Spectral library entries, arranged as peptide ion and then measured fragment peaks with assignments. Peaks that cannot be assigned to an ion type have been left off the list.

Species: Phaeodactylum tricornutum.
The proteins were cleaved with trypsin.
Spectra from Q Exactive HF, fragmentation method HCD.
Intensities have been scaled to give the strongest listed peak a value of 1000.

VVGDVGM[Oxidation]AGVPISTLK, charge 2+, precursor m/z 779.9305
129.103 = 346 <y1-H2O>
130.087 = 224 <y1-NH3>
147.113 = 274 <y1>
157.098 = 56 <VG internal>
171.149 = 673 <a2>
173.056 = 56 <GD internal>
199.144 = 436 <b2>
201.124 = 67 <IS internal>
205.065 = 62 <GM[Oxidation] internal>
211.145 = 106 <PI internal>
228.134 = 55 <AGV internal>
256.166 = 53 <b3>
260.197 = 149 <y2>
272.124 = 336 <VGD internal>
298.177 = 49 <PIS internal>
343.199 = 140 <a4>
361.245 = 55 <y3>
371.192 = 323 <b4>
448.275 = 205 <y4>
658.414 = 1000 <y6>
814.510 = 199 <y8>
885.538 = 185 <y9>
901.459 = 50 <b10>
1025.598 = 220 <y11-CH4SO>
1089.594 = 175 <y11>
Certainty: 99%

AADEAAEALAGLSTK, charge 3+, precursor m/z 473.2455
102.055 = 559 <E immonium>
115.087 = 240 <a2>
129.102 = 1000 <y1-H2O>
130.087 = 614 <y1-NH3>
143.082 = 205 <b2>
147.113 = 917 <y1>
248.160 = 194 <y2>
272.123 = 234 <EAA internal>
316.113 = 352 <ADE internal>
335.191 = 195 <y3>
458.188 = 180 <b5>
505.298 = 621 <y5>
529.224 = 160 <b6>
576.335 = 824 <y6>
Certainty: 99%

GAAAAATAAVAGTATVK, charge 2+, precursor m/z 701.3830
129.066 = 485 <b2>
129.102 = 1000 <y1-H2O>
130.086 = 323 <y1-NH3>
147.113 = 731 <y1>
200.102 = 714 <b3>
246.180 = 299 <y2>
271.141 = 528 <b4>
342.177 = 297 <b5>
576.331 = 272 <y6>
647.370 = 296 <y7>
817.466 = 425 <y9>
888.503 = 305 <y10>
989.560 = 378 <y11>
1060.585 = 302 <y12>
Certainty: 90%

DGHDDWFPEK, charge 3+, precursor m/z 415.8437
102.055 = 75 <E immonium>
110.072 = 183 <H immonium>
120.081 = 1000 <F immonium>
129.102 = 361 <y1-H2O>
130.086 = 318 <y1-NH3>
147.112 = 365 <y1>
159.092 = 162 <W immonium>
187.108 = 71 <y3 2+>
258.144 = 166 <y2-H2O>
276.156 = 70 <y2>
310.113 = 138 <b3>
373.210 = 271 <y3>
425.138 = 82 <b4>
540.166 = 171 <b5>
Certainty: 99%